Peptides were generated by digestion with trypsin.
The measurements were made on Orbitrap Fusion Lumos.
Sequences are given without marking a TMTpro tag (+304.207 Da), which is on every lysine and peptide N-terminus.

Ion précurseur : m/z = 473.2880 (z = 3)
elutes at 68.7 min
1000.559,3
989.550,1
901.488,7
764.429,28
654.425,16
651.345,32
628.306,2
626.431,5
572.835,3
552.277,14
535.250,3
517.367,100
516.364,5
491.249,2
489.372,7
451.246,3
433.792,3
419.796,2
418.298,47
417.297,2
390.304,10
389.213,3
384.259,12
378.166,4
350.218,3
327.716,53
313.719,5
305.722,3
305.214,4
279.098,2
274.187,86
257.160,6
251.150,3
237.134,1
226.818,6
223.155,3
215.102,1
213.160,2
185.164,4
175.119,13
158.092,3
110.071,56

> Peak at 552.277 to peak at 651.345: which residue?
Delta = 99.068; match: valine (V) (residue mass 99.068).

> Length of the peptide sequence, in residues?
Residue count: 9.

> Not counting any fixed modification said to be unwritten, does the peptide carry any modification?
The answer is no.

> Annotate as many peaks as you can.
y1 at 175.119, y2 at 274.187, y3 at 389.213, y4 at 552.277, y5 at 651.345, y6 at 764.429, y7 at 901.488, y7^2+ at 451.246, y8 at 1000.559, b1 at 418.298, b2 at 517.367, b3 at 654.425, b3^2+ at 327.716, b4^2+ at 384.259, b5^2+ at 433.792, b7^2+ at 572.835, y1-NH3 at 158.092, y2-NH3 at 257.160, y4-NH3 at 535.250, a1 at 390.304, a2 at 489.372, a3 at 626.431, internal LV-CO at 185.164, internal LV at 213.160, internal DV at 215.102, internal HL-CO at 223.155, internal VH at 237.134, internal HL at 251.150, internal YD at 279.098, internal VHL at 350.218, internal VYD at 378.166, internal LVYD at 491.249, Imm-H at 110.071, tag ion at 305.214

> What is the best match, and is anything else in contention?
LVHLVYDVR
Confidence in the match: very strong, 99%

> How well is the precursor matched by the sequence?
Calculated m/z 473.2877 implies an error of +0.6 ppm.